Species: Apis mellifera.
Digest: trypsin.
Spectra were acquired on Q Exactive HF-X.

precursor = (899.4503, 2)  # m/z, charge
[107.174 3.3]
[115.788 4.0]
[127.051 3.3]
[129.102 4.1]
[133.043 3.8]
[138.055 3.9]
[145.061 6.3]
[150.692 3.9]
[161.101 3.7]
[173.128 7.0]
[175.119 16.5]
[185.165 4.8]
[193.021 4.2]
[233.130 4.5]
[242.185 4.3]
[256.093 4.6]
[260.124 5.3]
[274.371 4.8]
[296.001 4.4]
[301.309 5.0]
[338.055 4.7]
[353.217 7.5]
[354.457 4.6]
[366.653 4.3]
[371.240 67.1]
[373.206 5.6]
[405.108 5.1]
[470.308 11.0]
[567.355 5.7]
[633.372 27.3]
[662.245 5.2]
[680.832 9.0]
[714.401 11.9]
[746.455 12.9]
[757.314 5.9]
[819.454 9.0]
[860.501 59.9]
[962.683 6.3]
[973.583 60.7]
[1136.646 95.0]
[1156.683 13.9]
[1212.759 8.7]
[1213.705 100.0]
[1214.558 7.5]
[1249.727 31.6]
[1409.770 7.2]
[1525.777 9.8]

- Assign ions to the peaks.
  {"y9": 1136.646, "y3": 371.240, "y8": 973.583, "y7": 860.501, "y10": 1249.727, "y5": 633.372, "y1": 175.119, "y6": 746.455, "y4": 470.308, "y11": 1409.770, "b2": 145.061, "b6": 662.245, "internal EDC(cam)": 405.108, "b3-18": 256.093, "imm(C(cam))": 133.043, "b2-18": 127.051}

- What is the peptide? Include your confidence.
  GSEDC(cam)LYINIYVPVR 0.99